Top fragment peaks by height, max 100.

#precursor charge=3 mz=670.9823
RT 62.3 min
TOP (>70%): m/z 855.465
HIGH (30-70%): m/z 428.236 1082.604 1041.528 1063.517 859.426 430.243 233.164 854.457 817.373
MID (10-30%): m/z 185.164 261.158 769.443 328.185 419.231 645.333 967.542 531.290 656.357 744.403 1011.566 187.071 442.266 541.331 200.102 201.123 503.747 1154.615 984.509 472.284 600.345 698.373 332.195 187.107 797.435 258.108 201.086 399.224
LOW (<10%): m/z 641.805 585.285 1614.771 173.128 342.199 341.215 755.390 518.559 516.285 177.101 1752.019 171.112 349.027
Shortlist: {"M[Oxidation]LAGLGEEMGFDVNTPWK": "85%", "MLAGLGEEM[Oxidation]GFDVNTPWK": "5%"}
PTMs: oxidation on M1
Chemical formula: C89H135N21O28S2
Precursor mass error: +1.2 ppm
Matched intensity: 21%
Bonds covered: 8 of 17
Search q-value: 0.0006
Observed mass: 2009.925 Da
Stretches of unproven order: M1-E8, P16-K18
Assigned peaks (first sequence):
1063.517	y9
859.426	y7
430.243	y3
817.373	b8
645.333	y5
531.290	y4
744.403	y6
503.747	y8^2+
Apparently also in the isolation window: FLAELLDVPTPK [z=2] - b2 261.158, b3 332.195, y4 442.266, y5 541.331, y6 656.357, y7 769.443, y9 1011.566, y10 1082.604

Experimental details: Source species: Mycolicibacterium smegmatis. Recorded for this sample: material: cells; genotype: CarD-FLAG; treatment: anhydrotetracycline induction; dose: 1 ng/mL anhydrotetracycline; time: exponential phase (6 h); medium: Middlebrook 7H9 with 0.2% glycerol and 0.05% Tween 80; extract: anti-FLAG immunoprecipitation eluate. Proteins were subjected to digestion with trypsin. MS/MS on Orbitrap Fusion Lumos, fragmentation by HCD.